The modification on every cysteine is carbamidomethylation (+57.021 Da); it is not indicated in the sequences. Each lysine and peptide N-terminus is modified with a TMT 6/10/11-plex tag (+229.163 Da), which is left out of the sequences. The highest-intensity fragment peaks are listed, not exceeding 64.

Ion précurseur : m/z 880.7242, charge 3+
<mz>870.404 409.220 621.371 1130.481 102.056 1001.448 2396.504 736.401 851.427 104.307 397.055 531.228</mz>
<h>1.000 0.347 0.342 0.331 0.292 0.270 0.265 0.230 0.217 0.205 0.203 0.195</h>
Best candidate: FCFEGMEESGSEGLDDLVFSR, probability 90%
PTMs: only the fixed ones
Monoisotopic mass: 2639.1723 Da
Explained intensity: 78%
Backbone bonds with an ion: 7 of 20
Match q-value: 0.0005
Precursor neutral mass: 2639.151 Da
Residues the ladder does not order: F1-G5, E8-L14, L17-V18, F19-R21
Identified fragments:
mz,ion
102.056,immonium E
409.220,y3
621.371,y5
736.401,y6
851.427,y7
870.404,b5
1001.448,b6
1130.481,b7

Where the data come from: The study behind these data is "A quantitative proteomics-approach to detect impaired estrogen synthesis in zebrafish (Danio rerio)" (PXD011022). Sample source (organism): Danio rerio. Experimental condition: material: liver; time: 21 days exposure. The proteins underwent trypsin digestion. For these measurements the instrument was Q Exactive.